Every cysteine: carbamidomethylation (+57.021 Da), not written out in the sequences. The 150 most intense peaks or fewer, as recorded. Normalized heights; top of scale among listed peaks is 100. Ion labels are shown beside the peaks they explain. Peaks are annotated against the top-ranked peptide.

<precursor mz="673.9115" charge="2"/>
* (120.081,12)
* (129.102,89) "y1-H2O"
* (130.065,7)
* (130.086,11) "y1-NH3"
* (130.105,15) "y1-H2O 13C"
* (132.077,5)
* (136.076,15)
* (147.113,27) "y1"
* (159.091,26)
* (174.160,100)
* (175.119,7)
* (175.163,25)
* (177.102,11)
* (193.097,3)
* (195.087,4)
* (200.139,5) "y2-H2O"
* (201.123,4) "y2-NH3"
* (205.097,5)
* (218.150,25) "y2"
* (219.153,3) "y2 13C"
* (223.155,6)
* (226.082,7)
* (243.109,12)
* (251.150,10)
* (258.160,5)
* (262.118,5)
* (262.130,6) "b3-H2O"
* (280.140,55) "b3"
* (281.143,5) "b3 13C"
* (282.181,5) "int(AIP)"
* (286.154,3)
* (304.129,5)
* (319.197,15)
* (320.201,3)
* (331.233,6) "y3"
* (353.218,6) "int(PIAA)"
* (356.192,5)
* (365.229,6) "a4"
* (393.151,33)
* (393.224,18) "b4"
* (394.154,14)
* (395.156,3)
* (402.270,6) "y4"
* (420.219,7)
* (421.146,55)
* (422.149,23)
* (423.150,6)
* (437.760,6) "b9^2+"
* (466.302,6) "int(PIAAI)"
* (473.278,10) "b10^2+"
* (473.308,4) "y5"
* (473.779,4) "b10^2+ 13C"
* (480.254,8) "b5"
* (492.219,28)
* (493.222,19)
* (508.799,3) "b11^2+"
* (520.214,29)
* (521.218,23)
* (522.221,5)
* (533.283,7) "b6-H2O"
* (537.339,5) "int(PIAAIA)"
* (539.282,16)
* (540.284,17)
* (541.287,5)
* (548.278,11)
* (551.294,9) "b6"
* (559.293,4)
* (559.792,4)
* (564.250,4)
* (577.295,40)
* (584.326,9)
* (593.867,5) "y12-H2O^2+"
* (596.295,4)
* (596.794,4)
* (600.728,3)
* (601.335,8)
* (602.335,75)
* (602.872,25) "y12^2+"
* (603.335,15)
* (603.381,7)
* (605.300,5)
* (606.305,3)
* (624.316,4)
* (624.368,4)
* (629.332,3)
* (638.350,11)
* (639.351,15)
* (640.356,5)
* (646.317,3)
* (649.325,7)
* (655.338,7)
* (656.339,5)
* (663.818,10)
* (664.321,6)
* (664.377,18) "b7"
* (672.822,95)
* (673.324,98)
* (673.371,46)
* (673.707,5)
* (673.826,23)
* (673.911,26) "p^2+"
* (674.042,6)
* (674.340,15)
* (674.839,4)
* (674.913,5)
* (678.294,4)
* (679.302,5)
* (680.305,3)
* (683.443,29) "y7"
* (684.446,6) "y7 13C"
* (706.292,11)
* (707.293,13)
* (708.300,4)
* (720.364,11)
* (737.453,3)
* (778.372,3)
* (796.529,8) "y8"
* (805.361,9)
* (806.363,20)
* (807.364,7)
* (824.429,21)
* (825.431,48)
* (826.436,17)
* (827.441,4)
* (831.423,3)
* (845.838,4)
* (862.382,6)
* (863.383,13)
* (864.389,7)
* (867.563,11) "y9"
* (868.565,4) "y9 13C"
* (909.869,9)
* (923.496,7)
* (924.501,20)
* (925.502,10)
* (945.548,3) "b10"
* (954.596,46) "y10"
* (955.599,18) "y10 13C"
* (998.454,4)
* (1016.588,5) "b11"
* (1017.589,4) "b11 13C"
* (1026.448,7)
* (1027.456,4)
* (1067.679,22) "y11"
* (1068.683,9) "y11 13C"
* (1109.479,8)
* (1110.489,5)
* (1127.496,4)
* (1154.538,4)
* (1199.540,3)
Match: AAHLSAIPIAAIAK
Posterior probability: 0.99
Chemical formula: C62H107N17O16; Calculated mass: 1345.8082 Da; Precursor error: +0.2 ppm; Explained intensity: 29%; Cleavages seen: 11 of 13; Organism: Candida albicans; Observed mass: 1345.808 Da

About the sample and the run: Sample organism: Candida albicans. Conditions of this sample: strain: SC5314; material: biofilm-derived extracellular vesicles; medium: RPMI 1640 with HEPES; time: 48 h biofilm growth. Proteolytic enzyme: trypsin. MS instrument: Q Exactive HF.